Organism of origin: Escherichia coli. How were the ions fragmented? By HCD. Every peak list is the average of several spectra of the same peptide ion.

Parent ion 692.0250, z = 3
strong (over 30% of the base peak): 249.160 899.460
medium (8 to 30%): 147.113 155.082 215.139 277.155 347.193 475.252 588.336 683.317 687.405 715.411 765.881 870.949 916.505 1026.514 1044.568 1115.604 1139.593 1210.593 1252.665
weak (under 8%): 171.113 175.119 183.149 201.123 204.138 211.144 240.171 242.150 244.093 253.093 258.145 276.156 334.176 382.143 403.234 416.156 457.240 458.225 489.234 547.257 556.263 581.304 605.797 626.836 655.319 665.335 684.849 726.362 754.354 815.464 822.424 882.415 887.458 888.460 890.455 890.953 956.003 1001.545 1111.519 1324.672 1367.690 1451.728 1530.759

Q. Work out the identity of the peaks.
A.
y1 +K	147.113
y2 +E	276.156
y3 +A	347.193
y4 +Q	475.252
y5 +L	588.336
y6 +V	687.405
y7 +Q	815.464
y8 +T	916.505
y9 +Q	1044.568
y10 +A	1115.604
y11 +H	1252.665
y11++	626.836
y12 +D	1367.690
y13 +Y	1530.759
y13++	765.881
y15++ +PI	870.949
y16++ +G	899.460
y17++ +I	956.003
b2 +YI	277.155
b3 +G	334.176
y2-H2O	258.145
y4-H2O	457.240
y4-NH3	458.225
y16-H2O++	890.455
b16-H2O++	890.953
a2	249.160
internal GP	155.082
internal IG	171.113
internal PI-CO	183.149
internal PI	211.144
internal LQ	242.150
internal DH	253.093
internal YDH	416.156
internal PIYD	489.234

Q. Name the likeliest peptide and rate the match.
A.
#1 YIGPIYDHAQTQVLQAEK	high

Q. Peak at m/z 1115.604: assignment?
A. At m/z 1115.604: y10, corresponding to the last 10 residues (AQTQVLQAEK), charge 1+.